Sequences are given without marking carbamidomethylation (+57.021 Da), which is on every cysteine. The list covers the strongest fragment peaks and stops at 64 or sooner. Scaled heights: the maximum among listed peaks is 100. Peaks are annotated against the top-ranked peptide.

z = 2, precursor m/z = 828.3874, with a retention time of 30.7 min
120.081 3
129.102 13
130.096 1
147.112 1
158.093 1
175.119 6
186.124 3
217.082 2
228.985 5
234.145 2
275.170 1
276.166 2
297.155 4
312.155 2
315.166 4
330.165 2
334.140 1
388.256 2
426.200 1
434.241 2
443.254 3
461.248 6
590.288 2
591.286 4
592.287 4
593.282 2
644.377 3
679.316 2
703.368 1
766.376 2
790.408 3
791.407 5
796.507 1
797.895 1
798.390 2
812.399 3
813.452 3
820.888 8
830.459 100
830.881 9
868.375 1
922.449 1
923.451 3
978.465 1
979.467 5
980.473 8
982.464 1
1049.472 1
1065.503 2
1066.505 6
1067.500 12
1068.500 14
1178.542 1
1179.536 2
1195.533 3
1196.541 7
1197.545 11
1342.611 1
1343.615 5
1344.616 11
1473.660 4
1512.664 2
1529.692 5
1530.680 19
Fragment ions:
175.12 → y1 +R
276.17 → y2 +T
461.25 → y4 +GQ
590.29 → y5 +E
703.37 → y6 +L
790.41 → y7 +S
978.47 → y9 +GM
1065.50 → y10 +S
186.12 → b2 +KG
315.17 → b3 +E
591.29 → b5 +FE
1066.51 → b10
1195.53 → b11 +E
158.09 → y1-NH3
297.16 → b3-H2O
1049.47 → b10-NH3
120.08 → Imm-F
Top candidate: KGEFESGMSLEGQTR
Certainty: 99%
Elemental formula: C68H110N20O26S
Calculated mass: 1654.7621 Da
Mass error: -1.1 ppm
Intensity explained: 15%
Bond coverage: 10 of 14
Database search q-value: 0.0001
Precursor neutral mass: 1654.760 Da
Order not shown by the fragments: K1-G2, F4-E5, G7-M8, G12-Q13

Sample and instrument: The sample: organism: Metallosphaera javensis; material: whole cells; treatment: none (host monoculture). The enzyme used for digestion was trypsin. Recorded with HCD fragmentation (instrument: Orbitrap Exploris 480).